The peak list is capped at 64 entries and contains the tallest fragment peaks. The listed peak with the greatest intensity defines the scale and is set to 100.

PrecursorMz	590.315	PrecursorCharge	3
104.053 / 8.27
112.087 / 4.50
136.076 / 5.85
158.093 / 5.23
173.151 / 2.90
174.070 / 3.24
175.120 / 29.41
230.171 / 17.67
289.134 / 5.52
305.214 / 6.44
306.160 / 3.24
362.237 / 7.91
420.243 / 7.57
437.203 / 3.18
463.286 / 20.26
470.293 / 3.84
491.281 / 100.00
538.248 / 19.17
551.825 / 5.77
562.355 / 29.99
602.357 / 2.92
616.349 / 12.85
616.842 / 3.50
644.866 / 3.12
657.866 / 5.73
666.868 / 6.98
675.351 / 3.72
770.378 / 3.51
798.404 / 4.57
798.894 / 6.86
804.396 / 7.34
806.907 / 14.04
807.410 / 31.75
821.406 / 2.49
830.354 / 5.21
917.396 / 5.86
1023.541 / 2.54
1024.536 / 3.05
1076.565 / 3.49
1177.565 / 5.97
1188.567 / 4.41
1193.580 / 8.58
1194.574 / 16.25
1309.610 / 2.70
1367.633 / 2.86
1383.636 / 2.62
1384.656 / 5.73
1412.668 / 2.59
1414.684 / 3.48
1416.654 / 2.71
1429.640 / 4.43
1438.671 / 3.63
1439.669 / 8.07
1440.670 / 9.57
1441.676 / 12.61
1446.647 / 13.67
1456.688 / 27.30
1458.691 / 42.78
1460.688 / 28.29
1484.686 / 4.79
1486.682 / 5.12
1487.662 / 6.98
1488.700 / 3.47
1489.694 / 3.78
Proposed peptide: [+304.2071]-DK[+304.2071]SYETMMR - very strong, 99%
Formula: C63[13C]14H127N15[15N]4O23S2 | Calculated mass: 1767.9145 Da | Intensity explained: 23% | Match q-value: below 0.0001 | Source protein: Receptor expression-enhancing protein 2 (Reep2, Q8VCD6) | Location: 112-120
Assigned peaks:
- y1+, 175.120
- y2+, 306.160
- y3+, 437.203
- y4+, 538.248
- y6+, 830.354
- y7+, 917.396
- y8++, 675.351
- b1+, 420.243
- b3++, 470.293
- b4++, 551.825
- b5++, 616.349
- b6++, 666.868
- y1-NH3+, 158.093
- y2-NH3+, 289.134
- b6-H2O++, 657.866
- imm. M, 104.053
- imm. R-NH3, 112.087
- imm. Y, 136.076
- tag ion, 305.214

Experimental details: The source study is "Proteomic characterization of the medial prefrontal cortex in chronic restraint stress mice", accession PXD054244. This sample is of Mus musculus origin. Sample details: material: medial prefrontal cortex. The protease used was trypsin. The mass spectrometer used for acquisition was Orbitrap Fusion Lumos.